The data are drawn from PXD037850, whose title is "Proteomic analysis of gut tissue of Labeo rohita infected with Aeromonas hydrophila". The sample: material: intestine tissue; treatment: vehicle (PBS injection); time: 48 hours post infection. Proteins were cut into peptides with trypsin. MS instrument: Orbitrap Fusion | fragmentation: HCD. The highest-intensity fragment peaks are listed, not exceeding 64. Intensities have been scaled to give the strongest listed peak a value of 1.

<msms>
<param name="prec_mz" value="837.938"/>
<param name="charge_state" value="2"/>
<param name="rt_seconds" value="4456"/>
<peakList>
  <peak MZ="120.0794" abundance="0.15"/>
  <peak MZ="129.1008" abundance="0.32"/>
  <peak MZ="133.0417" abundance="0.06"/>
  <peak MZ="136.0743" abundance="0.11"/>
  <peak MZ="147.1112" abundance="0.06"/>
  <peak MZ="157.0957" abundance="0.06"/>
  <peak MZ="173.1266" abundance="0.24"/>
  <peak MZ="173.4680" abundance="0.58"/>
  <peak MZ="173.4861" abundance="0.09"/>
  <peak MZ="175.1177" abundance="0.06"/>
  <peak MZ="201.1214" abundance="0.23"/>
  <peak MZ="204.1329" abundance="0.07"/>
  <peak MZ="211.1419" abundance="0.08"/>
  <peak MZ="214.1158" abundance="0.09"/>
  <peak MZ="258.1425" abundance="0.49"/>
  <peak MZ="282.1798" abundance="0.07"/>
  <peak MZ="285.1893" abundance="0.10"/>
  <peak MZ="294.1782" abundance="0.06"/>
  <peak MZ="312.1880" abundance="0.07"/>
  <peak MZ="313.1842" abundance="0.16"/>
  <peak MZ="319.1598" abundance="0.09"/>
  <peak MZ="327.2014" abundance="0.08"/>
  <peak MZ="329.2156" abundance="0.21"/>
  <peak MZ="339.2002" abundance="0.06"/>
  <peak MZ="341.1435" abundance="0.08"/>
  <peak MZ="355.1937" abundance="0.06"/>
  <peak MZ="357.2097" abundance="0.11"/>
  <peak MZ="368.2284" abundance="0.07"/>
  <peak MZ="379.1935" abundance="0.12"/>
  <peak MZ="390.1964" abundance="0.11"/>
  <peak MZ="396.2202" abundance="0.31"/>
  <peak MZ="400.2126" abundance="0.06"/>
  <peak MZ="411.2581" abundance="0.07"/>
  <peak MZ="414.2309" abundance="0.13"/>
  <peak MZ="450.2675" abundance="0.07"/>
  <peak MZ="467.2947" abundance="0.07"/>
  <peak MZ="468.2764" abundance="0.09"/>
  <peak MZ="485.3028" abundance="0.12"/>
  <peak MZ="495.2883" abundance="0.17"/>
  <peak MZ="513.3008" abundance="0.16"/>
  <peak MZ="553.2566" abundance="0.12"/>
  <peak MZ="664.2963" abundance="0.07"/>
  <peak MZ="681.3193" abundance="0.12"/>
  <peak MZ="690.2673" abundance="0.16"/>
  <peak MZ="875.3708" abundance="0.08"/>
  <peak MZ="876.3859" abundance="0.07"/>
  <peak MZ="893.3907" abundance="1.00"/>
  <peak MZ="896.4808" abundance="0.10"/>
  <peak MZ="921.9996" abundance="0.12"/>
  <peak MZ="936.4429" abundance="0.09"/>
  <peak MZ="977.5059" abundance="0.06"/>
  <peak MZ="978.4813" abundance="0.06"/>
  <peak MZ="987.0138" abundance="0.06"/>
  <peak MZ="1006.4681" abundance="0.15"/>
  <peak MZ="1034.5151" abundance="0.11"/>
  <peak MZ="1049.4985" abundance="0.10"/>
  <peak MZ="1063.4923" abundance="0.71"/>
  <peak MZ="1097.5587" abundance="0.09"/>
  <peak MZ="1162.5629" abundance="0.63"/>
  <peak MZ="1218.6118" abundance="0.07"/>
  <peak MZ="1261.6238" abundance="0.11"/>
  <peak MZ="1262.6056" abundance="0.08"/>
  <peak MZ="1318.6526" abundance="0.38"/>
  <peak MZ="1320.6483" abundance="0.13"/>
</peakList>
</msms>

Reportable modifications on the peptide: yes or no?
The answer is no.

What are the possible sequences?
- SLGVGVVGLPDQYADGK - 0.99

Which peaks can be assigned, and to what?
[(129.1008, "y1-H2O+"), (136.0743, "immonium Y"), (147.1112, "y1+"), (157.0957, "int GV"), (173.1266, "a2+"), (201.1214, "b2+"), (204.1329, "y2+"), (211.1419, "int LP"), (214.1158, "int GVG"), (258.1425, "b3+"), (313.1842, "int GVGV"), (319.1598, "y3+"), (327.2014, "int LGVG"), (329.2156, "a4+"), (339.2002, "b4-H2O+"), (341.1435, "int PDQ"), (357.2097, "b4+"), (390.1964, "y4+"), (396.2202, "b5-H2O+"), (414.2309, "b5+"), (485.3028, "a6+"), (495.2883, "b6-H2O+"), (513.3008, "b6+"), (553.2566, "y5+"), (681.3193, "y6+"), (690.2673, "int PDQYAD"), (893.3907, "y8+"), (1006.4681, "y9+"), (1063.4923, "y10+"), (1162.5629, "y11+"), (1261.6238, "y12+"), (1318.6526, "y13+")]